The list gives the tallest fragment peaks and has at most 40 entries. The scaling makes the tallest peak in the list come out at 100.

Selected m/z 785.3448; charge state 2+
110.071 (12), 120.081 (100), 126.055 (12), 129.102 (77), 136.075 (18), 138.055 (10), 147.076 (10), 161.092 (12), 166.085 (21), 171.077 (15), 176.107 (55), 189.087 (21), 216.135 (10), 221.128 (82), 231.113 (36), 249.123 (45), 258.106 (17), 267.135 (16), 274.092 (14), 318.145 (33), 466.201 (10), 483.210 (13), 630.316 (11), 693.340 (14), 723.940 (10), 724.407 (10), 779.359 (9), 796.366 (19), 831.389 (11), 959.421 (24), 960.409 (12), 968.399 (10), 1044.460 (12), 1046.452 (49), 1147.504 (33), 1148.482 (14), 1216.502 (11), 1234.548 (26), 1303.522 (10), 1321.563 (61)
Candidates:
1. FTSSTSYNRGDSTF - 99%
Elemental formula: C67H96N18O26
Calculated monoisotopic mass: 1568.6743 Da
Explained intensity: 65%
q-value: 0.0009
Source protein: Fibrinogen alpha chain (FGA, P02671)
Residues: 583-596
Taxon: Homo sapiens
Interpreted peaks:
ion	m/z
immonium F	120.081
immonium Y	136.075
int(TS-CO)	161.092
y1	166.085
int(TS-H2O)	171.077
int(TS)	189.087
a2	221.128
b2-H2O	231.113
b2	249.123
y2	267.135
b3-H2O	318.145
y7	796.366
y8	959.421
b9	1044.460
y9	1046.452
y10	1147.504
b11	1216.502
y11	1234.548
y12	1321.563

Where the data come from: Sample origin: Homo sapiens. The sample: material: blood serum; clinical group: healthy; extract: endogenous peptides (below 10 kDa ultrafiltrate, C18 desalted). Digestion enzyme: none used. The data come from Q Exactive HF.